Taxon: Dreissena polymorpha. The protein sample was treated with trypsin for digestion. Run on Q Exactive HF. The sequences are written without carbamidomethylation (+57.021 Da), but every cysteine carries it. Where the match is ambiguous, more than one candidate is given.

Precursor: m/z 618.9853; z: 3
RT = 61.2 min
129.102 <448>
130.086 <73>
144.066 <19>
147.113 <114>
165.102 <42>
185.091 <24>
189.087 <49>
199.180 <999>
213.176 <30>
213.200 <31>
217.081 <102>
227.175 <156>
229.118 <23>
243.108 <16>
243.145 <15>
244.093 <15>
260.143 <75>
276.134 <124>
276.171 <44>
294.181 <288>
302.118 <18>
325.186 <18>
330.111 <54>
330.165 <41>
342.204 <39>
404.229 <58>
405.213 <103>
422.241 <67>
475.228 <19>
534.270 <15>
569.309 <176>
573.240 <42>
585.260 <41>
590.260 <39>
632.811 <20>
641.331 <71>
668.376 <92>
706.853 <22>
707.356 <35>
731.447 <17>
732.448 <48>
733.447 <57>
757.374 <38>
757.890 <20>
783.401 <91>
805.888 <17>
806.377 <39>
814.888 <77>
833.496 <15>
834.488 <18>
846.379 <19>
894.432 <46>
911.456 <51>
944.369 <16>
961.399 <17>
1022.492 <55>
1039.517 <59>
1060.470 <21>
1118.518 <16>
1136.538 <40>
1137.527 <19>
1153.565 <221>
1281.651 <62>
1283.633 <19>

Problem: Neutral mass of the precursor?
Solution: 1853.934 Da, where the mass equals 3 times (m/z − 1.00728).

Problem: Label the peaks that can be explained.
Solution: 147.113: y1 +K; 294.181: y2 +F; 422.241: y3 +Q; 569.309: y4 +F; 668.376: y5 +V; 783.401: y6 +D; 911.456: y7 +Q; 1039.517: y8 +Q; 1153.565: y9 +N; 1281.651: y10 +K; 641.331: y10^2; 706.853: y11^2 +M; 757.374: y12^2 +T; 814.888: y13^2 +D; 227.175: b2 +LI; 342.204: b3 +D; 129.102: y1-18; 130.086: y1-17; 276.171: y2-18; 404.229: y3-18; 405.213: y3-17; 894.432: y7-17; 1022.492: y8-17; 1136.538: y9-17; 632.811: y10-17^2; 805.888: y13-18^2; 806.377: y13-17^2; 199.180: a2; 189.087: internal DT-28; 217.081: internal DT; 229.118: internal ID; 243.108: internal NQ; 243.145: internal KN; 244.093: internal QD; 260.143: internal MK; 276.134: internal FQ; 330.165: internal IDT; 707.356: y11^2+i

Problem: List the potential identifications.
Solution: LIDTMKNQQDVFQFK
Match probability: 99%
Runners-up: nothing close

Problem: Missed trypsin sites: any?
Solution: Total missed: 1 (after K6).

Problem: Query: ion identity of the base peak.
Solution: m/z 199.180: a2, the first 2 residues (LI), charge 1+, minus CO.